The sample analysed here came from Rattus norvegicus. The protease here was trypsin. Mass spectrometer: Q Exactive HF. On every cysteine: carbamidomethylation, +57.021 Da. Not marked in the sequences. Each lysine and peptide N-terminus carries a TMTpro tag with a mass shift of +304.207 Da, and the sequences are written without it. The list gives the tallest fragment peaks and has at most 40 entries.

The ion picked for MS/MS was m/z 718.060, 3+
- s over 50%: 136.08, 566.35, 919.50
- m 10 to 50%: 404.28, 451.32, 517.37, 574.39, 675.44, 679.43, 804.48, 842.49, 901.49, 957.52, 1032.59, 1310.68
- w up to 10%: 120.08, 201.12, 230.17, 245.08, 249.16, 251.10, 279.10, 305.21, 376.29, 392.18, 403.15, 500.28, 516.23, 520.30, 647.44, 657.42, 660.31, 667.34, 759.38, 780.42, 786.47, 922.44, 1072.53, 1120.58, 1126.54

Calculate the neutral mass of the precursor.
Neutral mass = 3 × (m/z − 1.00728) = 2151.158 Da.

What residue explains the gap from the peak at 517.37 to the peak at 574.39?
The match is glycine (G): gap 57.02, residue mass 57.02.

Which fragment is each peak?
y1 at 451.32; y2 at 566.35; y3 at 679.43; y4 at 842.49; y5 at 957.52; y6 at 1120.58; b1 at 404.28; b2 at 517.37; b3 at 574.39; b4 at 675.44; b5 at 804.48; b6 at 919.50; b7 at 1032.59; b9 at 1310.68; b4-H2O at 657.42; b5-H2O at 786.47; b6-H2O at 901.49; a1 at 376.29; a4 at 647.44; internal ED at 245.08; internal YD-CO at 251.10; internal YD at 279.10; internal DLY at 392.18; internal GTED at 403.15; Y immonium at 136.08; intact tag at 305.21

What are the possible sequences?
VLGTEDLYDYIDK, probability 0.99

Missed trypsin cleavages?
None.